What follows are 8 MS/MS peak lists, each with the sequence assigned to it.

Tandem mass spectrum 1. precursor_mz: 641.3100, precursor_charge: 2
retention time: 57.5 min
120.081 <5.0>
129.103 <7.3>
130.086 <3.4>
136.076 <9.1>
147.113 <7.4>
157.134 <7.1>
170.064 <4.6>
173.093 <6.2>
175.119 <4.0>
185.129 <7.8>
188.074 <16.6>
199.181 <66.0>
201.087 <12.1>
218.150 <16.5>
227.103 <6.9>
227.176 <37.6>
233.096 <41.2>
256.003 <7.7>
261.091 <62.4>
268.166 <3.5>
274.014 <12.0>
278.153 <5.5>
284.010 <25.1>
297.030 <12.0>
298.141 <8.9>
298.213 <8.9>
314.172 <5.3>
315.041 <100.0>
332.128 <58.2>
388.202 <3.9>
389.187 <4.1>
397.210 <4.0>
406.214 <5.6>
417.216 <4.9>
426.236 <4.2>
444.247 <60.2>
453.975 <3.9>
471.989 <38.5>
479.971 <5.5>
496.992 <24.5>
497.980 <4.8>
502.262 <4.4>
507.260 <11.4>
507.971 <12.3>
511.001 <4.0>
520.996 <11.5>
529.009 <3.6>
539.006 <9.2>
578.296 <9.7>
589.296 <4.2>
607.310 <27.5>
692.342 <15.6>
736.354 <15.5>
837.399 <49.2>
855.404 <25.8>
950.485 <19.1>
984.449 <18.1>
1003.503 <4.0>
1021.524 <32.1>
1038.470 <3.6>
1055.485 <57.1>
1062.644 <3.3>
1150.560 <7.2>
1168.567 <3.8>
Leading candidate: MEALTEYPEAK - secure
Interpreted peaks: 147.113 y1, 218.150 y2, 444.247 y4, 607.310 y5, 736.354 y6, 837.399 y7, 950.485 y8, 1021.524 y9, 1150.560 y10, 261.091 b2, 332.128 b3, 129.103 y1-H2O, 130.086 y1-NH3, 426.236 y4-H2O, 589.296 y5-H2O, 1003.503 y9-H2O, 502.262 y9-H2O²⁺, 233.096 a2, 298.141 PEA internal, 314.172 EAL internal, 136.076 Y immonium

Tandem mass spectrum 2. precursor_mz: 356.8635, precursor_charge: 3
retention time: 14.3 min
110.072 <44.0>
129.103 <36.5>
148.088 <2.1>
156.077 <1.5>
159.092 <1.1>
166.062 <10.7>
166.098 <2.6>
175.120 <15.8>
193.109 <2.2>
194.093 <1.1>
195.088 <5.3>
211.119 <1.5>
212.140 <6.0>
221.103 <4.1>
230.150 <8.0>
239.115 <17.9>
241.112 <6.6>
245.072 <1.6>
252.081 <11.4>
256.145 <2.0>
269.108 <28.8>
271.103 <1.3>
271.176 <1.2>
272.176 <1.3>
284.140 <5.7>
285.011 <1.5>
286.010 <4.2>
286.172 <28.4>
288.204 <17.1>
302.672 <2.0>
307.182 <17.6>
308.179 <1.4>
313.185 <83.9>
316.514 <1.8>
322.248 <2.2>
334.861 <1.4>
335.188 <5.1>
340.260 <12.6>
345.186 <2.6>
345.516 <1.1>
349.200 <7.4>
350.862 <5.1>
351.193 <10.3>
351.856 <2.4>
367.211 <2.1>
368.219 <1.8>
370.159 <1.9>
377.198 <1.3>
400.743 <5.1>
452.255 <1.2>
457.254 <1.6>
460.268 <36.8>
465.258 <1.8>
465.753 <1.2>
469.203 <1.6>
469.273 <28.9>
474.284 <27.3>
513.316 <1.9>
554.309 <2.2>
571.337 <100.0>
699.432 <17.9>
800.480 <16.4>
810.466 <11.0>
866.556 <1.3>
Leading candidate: MHTKPWIR - secure
Interpreted peaks: 175.120 y1, 288.204 y2, 474.284 y3, 571.337 y4, 286.172 y4²⁺, 699.432 y5, 800.480 y6, 400.743 y6²⁺, 469.273 y7²⁺, 313.185 y7³⁺, 269.108 b2, 370.159 b3, 271.176 y2-NH3, 457.254 y3-NH3, 554.309 y4-NH3, 460.268 y7-H2O²⁺, 241.112 a2, 350.862 p-H2O³⁺, 351.193 p-NH3³⁺, 211.119 HT-CO internal, 212.140 TK-H2O internal, 221.103 HT-H2O internal, 230.150 TK internal, 239.115 HT internal, 256.145 PW-CO internal, 284.140 PW internal, 349.200 HTK-H2O internal, 367.211 HTK internal, 110.072 H immonium, 159.092 W immonium

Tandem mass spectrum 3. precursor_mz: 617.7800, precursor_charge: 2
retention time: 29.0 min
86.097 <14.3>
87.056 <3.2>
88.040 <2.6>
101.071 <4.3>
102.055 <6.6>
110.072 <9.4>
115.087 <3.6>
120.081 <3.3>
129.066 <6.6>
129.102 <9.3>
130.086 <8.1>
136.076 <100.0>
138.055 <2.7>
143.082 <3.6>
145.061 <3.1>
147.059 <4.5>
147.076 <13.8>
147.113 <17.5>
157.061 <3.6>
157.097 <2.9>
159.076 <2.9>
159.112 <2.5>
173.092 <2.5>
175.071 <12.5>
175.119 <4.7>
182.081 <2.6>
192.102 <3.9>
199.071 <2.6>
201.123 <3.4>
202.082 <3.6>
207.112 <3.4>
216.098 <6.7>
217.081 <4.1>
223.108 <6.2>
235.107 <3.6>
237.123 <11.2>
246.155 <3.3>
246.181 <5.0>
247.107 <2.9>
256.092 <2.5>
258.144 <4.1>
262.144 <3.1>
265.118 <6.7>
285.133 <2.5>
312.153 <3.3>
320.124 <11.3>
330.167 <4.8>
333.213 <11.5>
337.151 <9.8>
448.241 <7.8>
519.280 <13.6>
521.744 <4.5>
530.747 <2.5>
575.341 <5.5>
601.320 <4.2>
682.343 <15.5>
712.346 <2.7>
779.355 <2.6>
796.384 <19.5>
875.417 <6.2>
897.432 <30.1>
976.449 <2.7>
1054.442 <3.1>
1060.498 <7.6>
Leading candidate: SSYTNYADSVK - secure
Interpreted peaks: 147.113 y1, 246.181 y2, 333.213 y3, 448.241 y4, 519.280 y5, 682.343 y6, 796.384 y7, 897.432 y8, 1060.498 y9, 530.747 y9²⁺, 175.071 b2, 129.102 y1-H2O, 130.086 y1-NH3, 779.355 y7-NH3, 521.744 y9-H2O²⁺, 157.061 b2-H2O, 320.124 b3-H2O, 147.076 a2, 207.112 YA-CO internal, 216.098 TN internal, 235.107 YA internal, 237.123 YT-CO internal, 247.107 YT-H2O internal, 265.118 YT internal, 87.056 N immonium, 88.040 D immonium, 136.076 Y immonium

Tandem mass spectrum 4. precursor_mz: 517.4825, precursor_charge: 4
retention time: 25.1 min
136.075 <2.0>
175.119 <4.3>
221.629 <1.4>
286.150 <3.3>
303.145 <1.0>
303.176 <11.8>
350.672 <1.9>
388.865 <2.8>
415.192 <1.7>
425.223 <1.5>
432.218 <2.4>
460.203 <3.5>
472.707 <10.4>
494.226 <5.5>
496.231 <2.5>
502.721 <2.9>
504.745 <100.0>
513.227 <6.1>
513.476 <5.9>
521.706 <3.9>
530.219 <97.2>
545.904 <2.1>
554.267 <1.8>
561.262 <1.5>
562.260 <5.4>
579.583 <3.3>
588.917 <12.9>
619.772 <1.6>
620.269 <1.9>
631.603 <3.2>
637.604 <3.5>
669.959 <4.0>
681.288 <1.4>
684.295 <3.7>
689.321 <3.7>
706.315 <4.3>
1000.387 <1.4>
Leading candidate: REREEEDDYRQEEQR - secure
Interpreted peaks: 175.119 y1, 303.176 y2, 432.218 y3, 561.262 y4, 689.321 y5, 504.745 y7²⁺, 562.260 y8²⁺, 619.772 y9²⁺, 684.295 y10²⁺, 637.604 y14³⁺, 286.150 b2, 221.629 b3²⁺, 350.672 b5²⁺, 415.192 b6²⁺, 472.707 b7²⁺, 530.219 b8²⁺, 460.203 b10³⁺, 545.904 b12³⁺, 588.917 b13³⁺, 631.603 b14³⁺, 496.231 y7-NH3²⁺, 425.223 b3-NH3, 554.267 b4-NH3, 521.706 b8-NH3²⁺, 681.288 b10-NH3²⁺, 513.227 p-NH3⁴⁺, 136.075 Y immonium, 513.476 p-NH3⁴⁺+i, 620.269 y9²⁺+i

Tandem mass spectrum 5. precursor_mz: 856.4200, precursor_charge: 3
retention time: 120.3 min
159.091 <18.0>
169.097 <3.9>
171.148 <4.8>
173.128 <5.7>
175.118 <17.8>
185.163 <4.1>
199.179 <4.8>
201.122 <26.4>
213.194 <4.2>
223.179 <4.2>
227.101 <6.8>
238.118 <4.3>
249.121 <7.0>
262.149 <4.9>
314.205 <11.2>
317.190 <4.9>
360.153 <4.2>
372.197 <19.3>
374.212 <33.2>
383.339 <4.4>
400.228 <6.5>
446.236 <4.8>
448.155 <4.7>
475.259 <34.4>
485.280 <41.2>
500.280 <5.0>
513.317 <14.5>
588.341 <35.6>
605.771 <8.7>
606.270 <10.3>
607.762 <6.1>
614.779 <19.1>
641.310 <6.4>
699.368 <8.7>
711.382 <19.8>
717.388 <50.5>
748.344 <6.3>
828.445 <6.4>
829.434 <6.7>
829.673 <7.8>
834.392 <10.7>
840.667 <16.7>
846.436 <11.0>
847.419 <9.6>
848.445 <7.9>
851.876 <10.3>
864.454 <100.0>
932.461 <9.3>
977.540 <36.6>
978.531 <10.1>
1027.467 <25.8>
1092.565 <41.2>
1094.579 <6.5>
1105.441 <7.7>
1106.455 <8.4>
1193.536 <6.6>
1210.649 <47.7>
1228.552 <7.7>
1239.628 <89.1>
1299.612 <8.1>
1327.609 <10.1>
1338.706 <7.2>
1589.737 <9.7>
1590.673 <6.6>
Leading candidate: TNRIPESGGDNSVFDIFELTGAAR picked at isotope +1 - probable
Interpreted peaks: 175.118 y1, 317.190 y3, 374.212 y4, 475.259 y5, 588.341 y6, 717.388 y7, 864.454 y8, 977.540 y9, 1092.565 y10, 1239.628 y11, 1338.706 y12, 372.197 b3, 485.280 b4, 711.382 b6, 1027.467 b10, 1228.552 b12, 614.779 b12²⁺, 1327.609 b13, 1589.737 b15, 699.368 y7-H2O, 846.436 y8-H2O, 847.419 y8-NH3, 605.771 b12-H2O²⁺, 606.270 b12-NH3²⁺, 227.101 PE internal

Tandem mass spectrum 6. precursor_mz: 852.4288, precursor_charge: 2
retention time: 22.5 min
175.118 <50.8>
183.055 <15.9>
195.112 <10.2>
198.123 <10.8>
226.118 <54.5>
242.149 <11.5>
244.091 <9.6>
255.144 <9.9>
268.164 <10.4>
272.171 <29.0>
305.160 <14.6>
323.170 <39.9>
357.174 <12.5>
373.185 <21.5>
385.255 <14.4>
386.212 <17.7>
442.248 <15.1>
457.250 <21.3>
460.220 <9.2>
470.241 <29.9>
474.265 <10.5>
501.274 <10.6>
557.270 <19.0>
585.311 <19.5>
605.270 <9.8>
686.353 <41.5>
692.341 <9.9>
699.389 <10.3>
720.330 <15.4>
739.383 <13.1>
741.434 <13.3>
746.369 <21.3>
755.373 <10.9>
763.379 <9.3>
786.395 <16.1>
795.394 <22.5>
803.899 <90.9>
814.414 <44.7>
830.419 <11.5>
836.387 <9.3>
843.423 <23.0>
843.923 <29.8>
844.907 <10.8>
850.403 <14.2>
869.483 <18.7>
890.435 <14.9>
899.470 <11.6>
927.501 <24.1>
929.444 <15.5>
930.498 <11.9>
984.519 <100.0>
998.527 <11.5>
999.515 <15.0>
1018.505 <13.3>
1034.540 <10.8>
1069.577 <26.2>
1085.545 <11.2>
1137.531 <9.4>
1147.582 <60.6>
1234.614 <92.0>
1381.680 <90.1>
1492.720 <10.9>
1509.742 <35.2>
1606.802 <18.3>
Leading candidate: PPQFSYGLQTQAGGPR - secure
Interpreted peaks: 175.118 y1, 272.171 y2, 386.212 y4, 457.250 y5, 585.311 y6, 686.353 y7, 814.414 y8, 927.501 y9, 984.519 y10, 1147.582 y11, 1234.614 y12, 1381.680 y13, 1509.742 y14, 755.373 y14²⁺, 1606.802 y15, 803.899 y15²⁺, 195.112 b2, 323.170 b3, 470.241 b4, 557.270 b5, 720.330 b6, 890.435 b8, 1018.505 b9, 255.144 y2-NH3, 1492.720 y14-NH3, 746.369 y14-H2O²⁺, 795.394 y15-NH3²⁺, 305.160 b3-H2O, 692.341 a6, 843.423 p-H2O²⁺, 198.123 PQ-CO internal, 226.118 PQ internal, 242.149 LQ internal, 373.185 PQF internal, 460.220 PQFS internal, 843.923 p-H2O²⁺+i

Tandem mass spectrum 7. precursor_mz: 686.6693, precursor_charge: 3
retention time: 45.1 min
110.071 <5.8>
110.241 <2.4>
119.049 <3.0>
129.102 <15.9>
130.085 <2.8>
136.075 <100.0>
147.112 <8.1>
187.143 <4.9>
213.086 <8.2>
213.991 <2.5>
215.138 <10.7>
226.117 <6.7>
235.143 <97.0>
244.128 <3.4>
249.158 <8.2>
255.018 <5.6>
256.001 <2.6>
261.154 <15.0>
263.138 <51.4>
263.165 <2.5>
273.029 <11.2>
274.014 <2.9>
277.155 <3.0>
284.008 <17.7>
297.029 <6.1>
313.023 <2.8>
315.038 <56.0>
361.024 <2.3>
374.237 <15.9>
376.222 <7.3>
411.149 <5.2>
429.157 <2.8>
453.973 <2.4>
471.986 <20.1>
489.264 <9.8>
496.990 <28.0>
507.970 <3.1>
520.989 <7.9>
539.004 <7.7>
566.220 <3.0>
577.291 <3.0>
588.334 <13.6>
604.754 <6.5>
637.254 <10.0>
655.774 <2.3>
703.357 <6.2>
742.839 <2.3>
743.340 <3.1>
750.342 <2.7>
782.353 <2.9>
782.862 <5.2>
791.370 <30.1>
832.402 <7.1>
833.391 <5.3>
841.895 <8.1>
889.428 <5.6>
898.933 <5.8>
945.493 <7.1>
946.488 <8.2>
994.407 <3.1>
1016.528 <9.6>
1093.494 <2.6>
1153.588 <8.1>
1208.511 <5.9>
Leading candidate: VYLTPDSEHALEDVDLNK - secure
Interpreted peaks: 147.112 y1, 261.154 y2, 374.237 y3, 489.264 y4, 588.334 y5, 703.357 y6, 832.402 y7, 945.493 y8, 1016.528 y9, 1153.588 y10, 577.291 y10²⁺, 742.839 y13²⁺, 791.370 y14²⁺, 841.895 y15²⁺, 263.138 b2, 376.222 b3, 129.102 y1-H2O, 130.085 y1-NH3, 244.128 y2-NH3, 782.353 y14-H2O²⁺, 782.862 y14-NH3²⁺, 833.391 y15-NH3²⁺, 889.428 y16-H2O²⁺, 235.143 a2, 187.143 LT-CO internal, 213.086 PD internal, 215.138 LT internal, 249.158 YL-CO internal, 277.155 YL internal, 429.157 PDSE internal, 566.220 PDSEH internal, 637.254 PDSEHA internal, 110.071 H immonium, 136.075 Y immonium, 743.340 y13²⁺+i, 946.488 y8+i

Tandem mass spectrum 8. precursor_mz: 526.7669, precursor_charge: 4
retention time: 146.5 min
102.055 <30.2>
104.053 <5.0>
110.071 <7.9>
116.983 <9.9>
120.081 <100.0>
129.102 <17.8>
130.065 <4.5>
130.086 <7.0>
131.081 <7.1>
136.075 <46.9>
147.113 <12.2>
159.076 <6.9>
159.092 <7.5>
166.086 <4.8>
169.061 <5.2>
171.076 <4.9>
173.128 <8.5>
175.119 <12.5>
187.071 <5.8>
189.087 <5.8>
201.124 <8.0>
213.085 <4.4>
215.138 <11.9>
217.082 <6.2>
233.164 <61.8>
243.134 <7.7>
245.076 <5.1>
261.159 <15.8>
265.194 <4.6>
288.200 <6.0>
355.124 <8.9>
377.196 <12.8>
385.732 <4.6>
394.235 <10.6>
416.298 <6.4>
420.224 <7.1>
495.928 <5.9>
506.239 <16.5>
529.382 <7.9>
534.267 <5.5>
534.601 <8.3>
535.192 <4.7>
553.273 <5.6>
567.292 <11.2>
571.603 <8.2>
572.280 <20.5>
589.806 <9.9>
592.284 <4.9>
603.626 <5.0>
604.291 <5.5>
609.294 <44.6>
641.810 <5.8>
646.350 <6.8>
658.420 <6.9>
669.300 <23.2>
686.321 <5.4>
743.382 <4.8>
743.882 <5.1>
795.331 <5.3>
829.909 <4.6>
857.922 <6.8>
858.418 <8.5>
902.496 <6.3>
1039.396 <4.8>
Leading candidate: FIEGGDGHLFEDEEIKRL - secure
Interpreted peaks: 288.200 y2, 416.298 y3, 529.382 y4, 265.194 y4²⁺, 658.420 y5, 394.235 y6²⁺, 902.496 y7, 589.806 y9²⁺, 646.350 y10²⁺, 743.382 y12²⁺, 495.928 y12³⁺, 534.267 y13³⁺, 553.273 y14³⁺, 857.922 y15²⁺, 572.280 y15³⁺, 261.159 b2, 385.732 y6-NH3²⁺, 795.331 b8-H2O, 233.164 a2, 159.076 EG-CO internal, 169.061 EG-H2O internal, 187.071 EG internal, 215.138 IE-CO internal, 217.082 ED-CO internal, 243.134 IE internal, 245.076 ED internal, 102.055 E immonium, 110.071 H immonium, 120.081 F immonium, 534.601 y13³⁺+i, 743.882 y12²⁺+i, 858.418 y15²⁺+i

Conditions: Material from Homo sapiens was analysed. MS/MS fragmentation: HCD.